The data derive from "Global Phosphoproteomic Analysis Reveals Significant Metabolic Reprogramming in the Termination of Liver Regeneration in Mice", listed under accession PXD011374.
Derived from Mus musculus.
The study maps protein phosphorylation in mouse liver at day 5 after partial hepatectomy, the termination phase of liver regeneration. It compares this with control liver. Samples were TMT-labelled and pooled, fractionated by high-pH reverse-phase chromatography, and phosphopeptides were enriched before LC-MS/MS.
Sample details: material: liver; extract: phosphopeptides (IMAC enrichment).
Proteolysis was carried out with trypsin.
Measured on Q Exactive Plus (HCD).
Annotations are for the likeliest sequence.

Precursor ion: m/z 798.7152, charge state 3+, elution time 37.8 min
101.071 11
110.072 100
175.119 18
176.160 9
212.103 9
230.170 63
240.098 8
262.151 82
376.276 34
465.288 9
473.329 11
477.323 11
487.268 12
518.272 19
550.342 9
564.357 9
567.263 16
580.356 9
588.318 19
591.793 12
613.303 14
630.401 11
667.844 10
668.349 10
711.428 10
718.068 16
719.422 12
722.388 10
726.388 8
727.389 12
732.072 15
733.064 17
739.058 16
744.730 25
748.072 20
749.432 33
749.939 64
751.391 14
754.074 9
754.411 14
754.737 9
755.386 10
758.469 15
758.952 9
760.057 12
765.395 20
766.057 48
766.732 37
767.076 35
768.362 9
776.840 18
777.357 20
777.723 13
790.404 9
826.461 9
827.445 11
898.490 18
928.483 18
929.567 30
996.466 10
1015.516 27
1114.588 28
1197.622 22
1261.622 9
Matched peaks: y(1) +R 175.119, y(2) +S 262.151, y(5) +HVD 613.303, y(6) +L 726.388, y(7) +T 827.445, y(8) +T 928.483, y(9) +S 1015.516, y(10) +V 1114.588, y(11) +M[+15.9949] 1261.622, b(7) 996.466, b(8)²⁺ +H 567.263, y(11)-CH4SO 1197.622, b(3)-H3PO4 487.268, b(4)-H3PO4 588.318, b(7)-H3PO4 898.490, b(8)-H3PO4²⁺ 518.272, b(9)-H3PO4²⁺ 591.793, p-H3PO4³⁺ 766.057, H immonium 110.072, cleaved tag 230.170
Top candidate: [+229.1629]-S[+79.9663]TSTPNVHM[+15.9949]VSTTLHVDSR
Certainty: 50%
Also possible: [+229.1629]-STS[+79.9663]TPNVHM[+15.9949]VSTTLHVDSR, probability 25%; [+229.1629]-STST[+79.9663]PNVHM[+15.9949]VSTTLHVDSR, probability 15%; [+229.1629]-ST[+79.9663]STPNVHM[+15.9949]VSTTLHVDSR, probability 10%
Organism: Mus musculus